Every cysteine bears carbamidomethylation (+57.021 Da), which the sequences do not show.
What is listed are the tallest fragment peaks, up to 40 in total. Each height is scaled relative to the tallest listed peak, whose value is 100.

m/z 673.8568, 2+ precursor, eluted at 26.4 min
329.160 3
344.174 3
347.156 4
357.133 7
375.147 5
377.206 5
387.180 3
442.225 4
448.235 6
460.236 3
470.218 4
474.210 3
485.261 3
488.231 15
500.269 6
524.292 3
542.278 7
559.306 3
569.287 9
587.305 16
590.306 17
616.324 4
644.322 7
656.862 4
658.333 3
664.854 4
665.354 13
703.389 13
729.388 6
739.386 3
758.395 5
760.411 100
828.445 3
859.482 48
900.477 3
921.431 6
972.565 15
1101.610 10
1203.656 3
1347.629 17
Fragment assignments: 377.21 is y3, 448.24 is y4, 590.31 is y6, 703.39 is y7, 760.41 is y8, 859.48 is y9, 972.57 is y10, 1101.61 is y11, 375.15 is b4, 488.23 is b5, 587.31 is b6, 644.32 is b7, 828.45 is b9, 357.13 is b4-H2O, 470.22 is b5-H2O, 569.29 is b6-H2O, 739.39 is b8-H2O, 347.16 is a4, 460.24 is a5, 559.31 is a6, 616.32 is a7, 664.85 is precursor-H2O++, 665.35 is precursor-NH3++
Sequence: SGTELVGLAAAETK (99%)
Mass error: -7.3 ppm
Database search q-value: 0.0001
Source protein: Amino acid permease/ SLC12A domain-containing protein (PDIGIT_LOCUS15159, A0A9W4XSH6)
Position in protein: 268-281
Residues the ladder does not order: S1-T3, E12-K14

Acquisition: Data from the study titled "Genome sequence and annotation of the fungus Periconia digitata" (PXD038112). The biological material was derived from Periconia digitata. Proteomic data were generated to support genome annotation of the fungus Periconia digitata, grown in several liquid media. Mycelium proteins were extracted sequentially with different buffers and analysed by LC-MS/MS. The sample: strain: Y3 (CNCM I-4278); material: mycelium. Proteolytic enzyme: trypsin. Acquisition was done on timsTOF Pro.